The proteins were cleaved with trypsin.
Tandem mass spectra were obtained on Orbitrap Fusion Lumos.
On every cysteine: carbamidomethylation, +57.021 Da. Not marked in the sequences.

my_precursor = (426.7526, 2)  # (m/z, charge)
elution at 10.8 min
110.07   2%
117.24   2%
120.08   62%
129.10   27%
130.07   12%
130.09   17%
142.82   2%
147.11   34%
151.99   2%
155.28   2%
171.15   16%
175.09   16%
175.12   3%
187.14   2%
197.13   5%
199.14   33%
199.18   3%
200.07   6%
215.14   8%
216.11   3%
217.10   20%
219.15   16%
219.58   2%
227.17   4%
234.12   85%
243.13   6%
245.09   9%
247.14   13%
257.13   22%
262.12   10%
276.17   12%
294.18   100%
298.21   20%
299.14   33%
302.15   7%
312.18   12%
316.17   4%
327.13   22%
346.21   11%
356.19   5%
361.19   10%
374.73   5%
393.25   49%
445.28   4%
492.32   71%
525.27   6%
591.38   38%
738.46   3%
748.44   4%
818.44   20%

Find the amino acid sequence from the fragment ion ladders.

The precursor ion at m/z 426.7526 carries charge 2+, so its neutral mass is 851.491 Da.

From the C-terminus, the y series, with water plus one proton (19.018) as its origin:
y1 147.11: +128.09 = K
y2 294.18: +147.07 = F
y3 393.25: +99.07 = V
y4 492.32: +99.07 = V
y5 591.38: +99.06 = V
y6 738.46: +147.08 = F
Subtract the last y ion from the whole peptide (MH+): 114.04 = N

b series (read from the N-terminus; start 1.007, a proton):
b2 262.12: +261.11 = a mass that would fit F + N
b3 361.19: +99.07 = V

The spectrum matches NFVVVFK, whose calculated mass is 851.491 Da.

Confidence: confident, 99%
Assigned peaks: 120.08 -> imm. F, 129.10 -> y1-H2O, 130.09 -> y1-NH3, 147.11 -> y1, 171.15 -> internal VV-CO, 199.14 -> internal VV, 219.15 -> internal FV-CO, 234.12 -> a2, 245.09 -> b2-NH3, 247.14 -> internal FV, 262.12 -> b2, 276.17 -> y2-H2O, 294.18 -> y2, 298.21 -> internal VVV, 346.21 -> internal FVV, 361.19 -> b3, 393.25 -> y3, 445.28 -> internal FVVV, 492.32 -> y4, 591.38 -> y5, 738.46 -> y6